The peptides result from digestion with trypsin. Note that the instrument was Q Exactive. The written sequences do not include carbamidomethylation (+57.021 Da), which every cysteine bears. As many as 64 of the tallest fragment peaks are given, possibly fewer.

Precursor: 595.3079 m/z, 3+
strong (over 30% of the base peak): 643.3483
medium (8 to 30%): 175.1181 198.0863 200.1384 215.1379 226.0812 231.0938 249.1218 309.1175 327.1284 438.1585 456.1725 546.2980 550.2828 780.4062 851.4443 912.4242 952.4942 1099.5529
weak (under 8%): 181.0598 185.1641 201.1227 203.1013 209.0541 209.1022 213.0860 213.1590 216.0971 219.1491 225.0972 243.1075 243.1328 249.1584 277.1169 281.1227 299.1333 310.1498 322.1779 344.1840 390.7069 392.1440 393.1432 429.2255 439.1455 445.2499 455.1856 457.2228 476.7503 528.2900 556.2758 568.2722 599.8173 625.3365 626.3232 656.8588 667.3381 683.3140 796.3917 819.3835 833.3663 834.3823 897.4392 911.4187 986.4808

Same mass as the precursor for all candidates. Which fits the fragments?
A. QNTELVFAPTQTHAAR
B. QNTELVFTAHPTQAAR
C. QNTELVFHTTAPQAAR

It is B, QNTELVFTAHPTQAAR.

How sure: secure
Peak annotations: y1 = 175.1181 | internal-LV-CO = 185.1641 | internal-NT-H2O = 198.0863 | internal-AH = 209.1022 | internal-LV = 213.1590 | internal-EL-CO = 215.1379 | internal-NT = 216.0971 | b2-H2O = 225.0972 | b2-NH3 = 226.0812 | b2 = 243.1075 | internal-EL = 243.1328 | internal-FT = 249.1218 | internal-TAH = 310.1498 | y6(2+) = 322.1779 | b3-NH3 = 327.1284 | y7(2+) = 390.7069 | y4 = 445.2499 | b4-H2O = 455.1856 | b4-NH3 = 456.1725 | y9(2+) = 476.7503 | y5-H2O = 528.2900 | y5 = 546.2980 | y10(2+) = 550.2828 | b5-H2O = 568.2722 | y11(2+) = 599.8173 | y6-H2O = 625.3365 | y6-NH3 = 626.3232 | y6 = 643.3483 | b6-H2O = 667.3381 | y7 = 780.4062 | b15-H2O(2+) = 796.3917 | y8 = 851.4443 | y9 = 952.4942 | b9-H2O = 986.4808 | y10 = 1099.5529